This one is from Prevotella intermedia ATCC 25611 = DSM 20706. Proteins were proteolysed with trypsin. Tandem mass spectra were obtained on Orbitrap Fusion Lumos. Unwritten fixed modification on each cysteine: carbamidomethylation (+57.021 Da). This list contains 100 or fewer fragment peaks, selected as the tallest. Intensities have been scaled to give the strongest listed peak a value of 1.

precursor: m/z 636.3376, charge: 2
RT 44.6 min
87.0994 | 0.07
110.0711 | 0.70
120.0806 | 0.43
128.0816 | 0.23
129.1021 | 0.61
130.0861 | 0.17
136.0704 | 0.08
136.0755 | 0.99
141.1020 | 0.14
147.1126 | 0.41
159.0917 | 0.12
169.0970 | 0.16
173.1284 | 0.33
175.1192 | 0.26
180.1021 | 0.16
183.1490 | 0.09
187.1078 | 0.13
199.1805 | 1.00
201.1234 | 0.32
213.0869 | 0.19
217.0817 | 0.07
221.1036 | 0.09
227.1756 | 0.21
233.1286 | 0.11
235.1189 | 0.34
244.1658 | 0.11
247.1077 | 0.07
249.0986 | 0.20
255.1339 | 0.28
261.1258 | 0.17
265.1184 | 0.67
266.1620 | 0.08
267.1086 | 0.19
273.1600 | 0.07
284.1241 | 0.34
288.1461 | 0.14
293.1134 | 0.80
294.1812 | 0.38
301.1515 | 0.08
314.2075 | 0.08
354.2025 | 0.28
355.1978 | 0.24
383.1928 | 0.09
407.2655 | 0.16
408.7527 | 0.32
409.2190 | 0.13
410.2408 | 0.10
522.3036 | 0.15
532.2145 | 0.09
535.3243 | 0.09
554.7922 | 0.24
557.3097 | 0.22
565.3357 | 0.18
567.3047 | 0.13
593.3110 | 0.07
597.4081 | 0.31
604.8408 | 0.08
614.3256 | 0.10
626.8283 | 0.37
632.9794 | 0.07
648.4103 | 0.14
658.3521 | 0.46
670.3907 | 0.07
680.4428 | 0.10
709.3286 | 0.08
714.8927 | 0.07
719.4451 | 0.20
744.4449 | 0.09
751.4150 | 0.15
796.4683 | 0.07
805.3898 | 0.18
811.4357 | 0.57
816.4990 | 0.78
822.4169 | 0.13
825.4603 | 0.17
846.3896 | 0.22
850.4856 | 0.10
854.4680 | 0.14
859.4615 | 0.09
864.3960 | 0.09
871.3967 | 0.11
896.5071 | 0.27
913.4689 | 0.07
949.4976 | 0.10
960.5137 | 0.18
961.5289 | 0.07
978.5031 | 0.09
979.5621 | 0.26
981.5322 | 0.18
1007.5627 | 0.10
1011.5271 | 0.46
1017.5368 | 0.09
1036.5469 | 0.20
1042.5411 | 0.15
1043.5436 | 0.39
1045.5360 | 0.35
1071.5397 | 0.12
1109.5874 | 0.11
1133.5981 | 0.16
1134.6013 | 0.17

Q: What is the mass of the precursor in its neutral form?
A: From (m/z − 1.00728) × 2 we get 1270.661 Da.

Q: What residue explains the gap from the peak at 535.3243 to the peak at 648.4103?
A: Between the peaks lies a gap of 113.0860, matching leucine or isoleucine (L/I), for which the residue mass is 113.0841.

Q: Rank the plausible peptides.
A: YEYPALQFIK (near certain, 98%)

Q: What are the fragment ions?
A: 147.11 = y1; 407.27 = y3; 535.32 = y4; 648.41 = y5; 719.45 = y6; 816.50 = y7; 408.75 = y7 2+; 979.56 = y8; 293.11 = b2; 129.10 = y1-H2O; 130.09 = y1-NH3; 265.12 = a2; 410.24 = internal-PALQ; 557.31 = internal-PALQF; 670.39 = internal-PALQFI; 120.08 = immonium F; 136.08 = immonium Y